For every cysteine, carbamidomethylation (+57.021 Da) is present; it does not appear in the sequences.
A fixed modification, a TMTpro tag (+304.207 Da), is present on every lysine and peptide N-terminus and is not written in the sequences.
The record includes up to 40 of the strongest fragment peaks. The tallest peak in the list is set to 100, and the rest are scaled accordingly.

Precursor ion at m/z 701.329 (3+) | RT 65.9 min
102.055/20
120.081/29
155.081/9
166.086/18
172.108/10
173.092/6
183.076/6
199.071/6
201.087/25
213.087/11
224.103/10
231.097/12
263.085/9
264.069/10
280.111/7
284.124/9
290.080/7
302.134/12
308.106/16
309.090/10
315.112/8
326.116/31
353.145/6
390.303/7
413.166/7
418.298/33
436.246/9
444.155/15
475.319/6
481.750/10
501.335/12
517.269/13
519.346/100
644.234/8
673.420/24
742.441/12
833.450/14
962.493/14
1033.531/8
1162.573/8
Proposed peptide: LTPGCEAEAETEAICF [0.99]
PTMs: only the fixed ones | Intensity explained: 79% | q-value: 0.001 | Residues whose order the peaks leave open: P3-G4, A9-I14
Ion assignments:
  166.086 y1 +F
  326.116 y2 +C
  418.298 b1 +L
  519.346 b2 +T
  673.420 b4 +PG
  833.450 b5 +C
  962.493 b6 +E
  1033.531 b7 +A
  1162.573 b8 +E
  308.106 y2-18
  501.335 b2-18
  390.303 a1
  155.081 PG internal
  173.092 EA-28 internal
  183.076 EA-18 internal
  201.087 EA internal
  213.087 ET-18 internal
  231.097 ET internal
  284.124 AET-18 internal
  290.080 CE internal
  302.134 AET internal
  315.112 PGC internal
  444.155 PGCE internal
  644.234 PGCEAE internal
  102.055 imm E
  120.081 imm F

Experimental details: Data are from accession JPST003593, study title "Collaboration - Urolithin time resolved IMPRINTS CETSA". Species of origin: Homo sapiens. Time-resolved IMPRINTS-CETSA was used to profile changes in protein thermal stability and abundance in HEK293 cells treated with urolithin. Cells from three biological replicates treated with DMSO or urolithin for 30 min, 2 h, 6 h and 12 h were heated and multiplexed with TMT16 labels, and each multiplex was fractionated before LC-MS. The sample: strain: HEK293; material: cells; fraction: 2. The peptides result from digestion with trypsin. Instrument = Q Exactive; fragmentation = HCD.